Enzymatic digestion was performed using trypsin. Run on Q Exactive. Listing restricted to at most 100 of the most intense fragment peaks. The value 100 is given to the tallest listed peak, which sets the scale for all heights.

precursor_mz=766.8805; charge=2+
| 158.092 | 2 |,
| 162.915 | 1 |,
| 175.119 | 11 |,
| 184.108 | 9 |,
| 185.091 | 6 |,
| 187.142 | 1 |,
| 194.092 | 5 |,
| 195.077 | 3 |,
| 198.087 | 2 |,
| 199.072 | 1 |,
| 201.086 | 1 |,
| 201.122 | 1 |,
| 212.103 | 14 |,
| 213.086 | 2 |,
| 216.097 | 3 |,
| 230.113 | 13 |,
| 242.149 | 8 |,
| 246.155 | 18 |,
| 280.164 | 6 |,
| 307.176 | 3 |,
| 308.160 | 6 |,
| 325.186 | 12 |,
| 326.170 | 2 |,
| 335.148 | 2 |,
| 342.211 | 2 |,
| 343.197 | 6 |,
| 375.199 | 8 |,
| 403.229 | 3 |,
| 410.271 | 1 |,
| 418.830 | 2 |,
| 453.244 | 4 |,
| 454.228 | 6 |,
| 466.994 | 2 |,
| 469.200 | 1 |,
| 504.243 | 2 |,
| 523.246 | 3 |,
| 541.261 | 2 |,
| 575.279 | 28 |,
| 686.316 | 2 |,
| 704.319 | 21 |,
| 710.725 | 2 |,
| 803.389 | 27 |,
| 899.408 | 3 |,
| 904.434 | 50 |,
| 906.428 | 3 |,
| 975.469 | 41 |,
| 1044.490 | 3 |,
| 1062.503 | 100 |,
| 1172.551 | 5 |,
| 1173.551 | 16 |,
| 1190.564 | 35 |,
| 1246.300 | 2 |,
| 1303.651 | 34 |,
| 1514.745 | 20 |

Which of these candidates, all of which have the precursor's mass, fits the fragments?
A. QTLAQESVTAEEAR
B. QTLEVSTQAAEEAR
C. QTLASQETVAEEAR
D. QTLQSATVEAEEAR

D, which is QTLQSATVEAEEAR.

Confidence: high, 99%
Labelled peaks:
m/z 158.092: y1-NH3
m/z 175.119: y1
m/z 198.087: int. QS-H2O
m/z 201.086: int. EA
m/z 201.122: int. TV
m/z 212.103: b2-H2O
m/z 213.086: b2-NH3
m/z 216.097: int. QS
m/z 230.113: b2
m/z 242.149: int. LQ
m/z 246.155: y2
m/z 325.186: b3-H2O
m/z 326.170: b3-NH3
m/z 343.197: b3
m/z 375.199: y3
m/z 453.244: b4-H2O
m/z 454.228: b4-NH3
m/z 504.243: y4
m/z 523.246: y10-NH3++
m/z 541.261: b5-NH3
m/z 575.279: y5
m/z 686.316: y6-H2O
m/z 704.319: y6
m/z 803.389: y7
m/z 904.434: y8
m/z 975.469: y9
m/z 1044.490: y10-H2O
m/z 1062.503: y10
m/z 1172.551: y11-H2O
m/z 1173.551: y11-NH3
m/z 1190.564: y11
m/z 1303.651: y12